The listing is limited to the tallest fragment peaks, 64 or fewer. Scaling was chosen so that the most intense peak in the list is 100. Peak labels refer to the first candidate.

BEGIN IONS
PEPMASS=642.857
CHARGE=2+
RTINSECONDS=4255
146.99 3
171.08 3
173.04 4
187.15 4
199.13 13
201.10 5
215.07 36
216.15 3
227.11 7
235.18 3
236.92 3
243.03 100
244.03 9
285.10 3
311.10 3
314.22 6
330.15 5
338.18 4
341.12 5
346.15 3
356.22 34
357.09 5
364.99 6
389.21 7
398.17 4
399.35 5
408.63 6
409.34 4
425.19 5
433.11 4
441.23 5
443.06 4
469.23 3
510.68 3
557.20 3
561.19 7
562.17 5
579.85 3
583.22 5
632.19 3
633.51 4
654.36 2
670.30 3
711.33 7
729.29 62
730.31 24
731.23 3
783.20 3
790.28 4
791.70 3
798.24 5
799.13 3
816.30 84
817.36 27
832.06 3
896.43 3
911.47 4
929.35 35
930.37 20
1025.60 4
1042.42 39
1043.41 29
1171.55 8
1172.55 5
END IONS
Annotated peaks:
mz,ion
146.99,y1 +K
389.21,y3 +LE
561.19,y5 +GD
632.19,y6 +A
729.29,y7 +P
816.30,y8 +S
408.63,y8++
929.35,y9 +L
1042.42,y10 +L
1171.55,y11 +E
243.03,b2 +IE
356.22,b3 +L
469.23,b4 +L
896.43,b9
711.33,y7-H2O
798.24,y8-H2O
911.47,y9-H2O
338.18,b3-H2O
215.07,a2
441.23,a4
357.09,b3 iso1
730.31,y7 iso1
799.13,y8-H2O iso1
817.36,y8 iso1
930.37,y9 iso1
1043.41,y10 iso1
1172.55,y11 iso1
Peptide matches:
1. IELLSPAGDLEK	99%
Modifications: none | Chemical formula: C57H97N13O20 | Monoisotopic mass: 1283.6973 Da | Protein: Peptidase, U32 family (HMPREF0389_00504, D6GSE6) | Measured neutral mass: 1283.699 Da

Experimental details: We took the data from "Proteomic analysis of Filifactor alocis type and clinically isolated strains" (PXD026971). The specimen is from Filifactor alocis. Enzyme: trypsin. Setup: Orbitrap Fusion, HCD. Fragments were measured at unit resolution, so match them within 0.5 m/z.